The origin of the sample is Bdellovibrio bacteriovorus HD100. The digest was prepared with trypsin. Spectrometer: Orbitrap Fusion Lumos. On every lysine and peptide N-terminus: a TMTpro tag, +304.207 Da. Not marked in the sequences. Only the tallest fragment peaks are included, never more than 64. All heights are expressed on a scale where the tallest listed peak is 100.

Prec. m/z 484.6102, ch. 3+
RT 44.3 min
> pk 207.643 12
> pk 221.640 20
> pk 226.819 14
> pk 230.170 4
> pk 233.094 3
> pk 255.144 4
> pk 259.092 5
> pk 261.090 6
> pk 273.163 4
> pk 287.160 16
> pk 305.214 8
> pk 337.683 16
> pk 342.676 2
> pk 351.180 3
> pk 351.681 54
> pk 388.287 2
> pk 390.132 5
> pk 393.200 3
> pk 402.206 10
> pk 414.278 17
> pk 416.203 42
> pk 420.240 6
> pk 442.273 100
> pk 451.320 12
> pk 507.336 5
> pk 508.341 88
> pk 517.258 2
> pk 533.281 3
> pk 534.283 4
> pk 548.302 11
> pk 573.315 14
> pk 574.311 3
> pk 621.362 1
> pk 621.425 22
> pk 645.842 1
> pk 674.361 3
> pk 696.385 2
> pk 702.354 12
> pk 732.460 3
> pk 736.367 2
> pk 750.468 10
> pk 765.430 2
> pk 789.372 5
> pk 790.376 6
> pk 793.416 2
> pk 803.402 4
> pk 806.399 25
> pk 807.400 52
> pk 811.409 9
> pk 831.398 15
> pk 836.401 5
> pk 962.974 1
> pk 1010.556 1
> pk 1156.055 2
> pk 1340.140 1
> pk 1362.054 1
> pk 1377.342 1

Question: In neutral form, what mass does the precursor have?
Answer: 1450.809 Da = 3 × (m/z − 1.00728).

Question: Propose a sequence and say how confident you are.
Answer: HMEEIGK (0.99)

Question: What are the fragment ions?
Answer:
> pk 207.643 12 [?]
> pk 221.640 20 [b1^2]
> pk 226.819 14 [?]
> pk 230.170 4 [?]
> pk 233.094 3 [ME-CO internal]
> pk 255.144 4 [?]
> pk 259.092 5 [EE internal]
> pk 261.090 6 [ME internal]
> pk 273.163 4 [?]
> pk 287.160 16 [b2^2]
> pk 305.214 8 [tag ion]
> pk 337.683 16 [?]
> pk 342.676 2 [b3-H2O^2]
> pk 351.180 3 [?]
> pk 351.681 54 [b3^2]
> pk 388.287 2 [?]
> pk 390.132 5 [MEE internal]
> pk 393.200 3 [?]
> pk 402.206 10 [?]
> pk 414.278 17 [a1]
> pk 416.203 42 [b4^2]
> pk 420.240 6 [?]
> pk 442.273 100 [b1]
> pk 451.320 12 [y1]
> pk 507.336 5 [?]
> pk 508.341 88 [y2]
> pk 517.258 2 [?]
> pk 533.281 3 [?]
> pk 534.283 4 [?]
> pk 548.302 11 [?]
> pk 573.315 14 [b2]
> pk 574.311 3 [?]
> pk 621.362 1 [?]
> pk 621.425 22 [y3]
> pk 645.842 1 [?]
> pk 674.361 3 [a3]
> pk 696.385 2 [?]
> pk 702.354 12 [b3]
> pk 732.460 3 [y4-H2O]
> pk 736.367 2 [?]
> pk 750.468 10 [y4]
> pk 765.430 2 [?]
> pk 789.372 5 [?]
> pk 790.376 6 [?]
> pk 793.416 2 [?]
> pk 803.402 4 [a4]
> pk 806.399 25 [?]
> pk 807.400 52 [?]
> pk 811.409 9 [?]
> pk 831.398 15 [b4]
> pk 836.401 5 [?]
> pk 962.974 1 [?]
> pk 1010.556 1 [y6]
> pk 1156.055 2 [?]
> pk 1340.140 1 [?]
> pk 1362.054 1 [?]
> pk 1377.342 1 [?]

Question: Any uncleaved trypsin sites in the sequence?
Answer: None.